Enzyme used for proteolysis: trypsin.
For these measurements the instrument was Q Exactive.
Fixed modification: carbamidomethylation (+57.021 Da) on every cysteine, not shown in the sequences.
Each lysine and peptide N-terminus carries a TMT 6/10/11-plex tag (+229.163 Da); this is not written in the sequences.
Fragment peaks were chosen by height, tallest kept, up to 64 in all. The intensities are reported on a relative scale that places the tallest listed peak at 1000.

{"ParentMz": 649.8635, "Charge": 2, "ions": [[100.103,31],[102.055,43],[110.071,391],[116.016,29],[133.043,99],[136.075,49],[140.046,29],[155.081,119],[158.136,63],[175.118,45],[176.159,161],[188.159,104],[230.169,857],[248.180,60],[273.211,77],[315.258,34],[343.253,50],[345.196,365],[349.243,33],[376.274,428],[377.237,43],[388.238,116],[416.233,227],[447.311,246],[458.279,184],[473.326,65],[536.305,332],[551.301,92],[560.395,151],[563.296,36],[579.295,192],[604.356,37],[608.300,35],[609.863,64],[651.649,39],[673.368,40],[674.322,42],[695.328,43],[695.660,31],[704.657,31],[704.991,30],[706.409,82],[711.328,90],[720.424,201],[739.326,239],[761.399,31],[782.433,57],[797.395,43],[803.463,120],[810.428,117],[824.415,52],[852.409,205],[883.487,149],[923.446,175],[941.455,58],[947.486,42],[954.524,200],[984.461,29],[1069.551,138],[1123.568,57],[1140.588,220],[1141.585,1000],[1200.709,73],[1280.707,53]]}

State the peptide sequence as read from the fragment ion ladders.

Precursor at m/z 649.8635 and 2+, hence neutral mass 1297.712 Da.

We read the y series from the C-terminus, starting from water plus a proton (19.018):
y1 376.274: +357.256 = K(+229.16)
y2 447.311: +71.037 = A
y3 560.395: +113.084 = L/I
y4 720.424: +160.029 = C(+57.02)
y5 883.487: +163.063 = Y
y6 954.524: +71.037 = A
Subtracting the last y ion from MH+: 344.20 = D with the terminal +229.16

In the b series, reading runs from the N-terminus and begins at a proton (1.007):
b1 345.196: +344.189 = D with the terminal +229.16
b2 416.233: +71.037 = A
b3 579.295: +163.062 = Y
b4 739.326: +160.031 = C(+57.02)
b5 852.409: +113.083 = L/I
b6 923.446: +71.037 = A
Step from the final b ion to the whole peptide (MH+ - H2O): 357.26 = K(+229.16)

The peptide in the match is DAYCLAK, at 1297.711 Da by calculation. Telling L from I takes more than these masses.

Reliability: confident, 99%
Interpreted peaks: {"imm. C(cam)": 133.043, "imm. Y": 136.075, "whole tag": 230.169, "b1": 345.196, "y1": 376.274, "a2": 388.238, "b2": 416.233, "y2": 447.311, "a3": 551.301, "y3": 560.395, "b3": 579.295, "a4": 711.328, "y4": 720.424, "b4": 739.326, "a5": 824.415, "b5": 852.409, "y5": 883.487, "b6": 923.446, "y6": 954.524}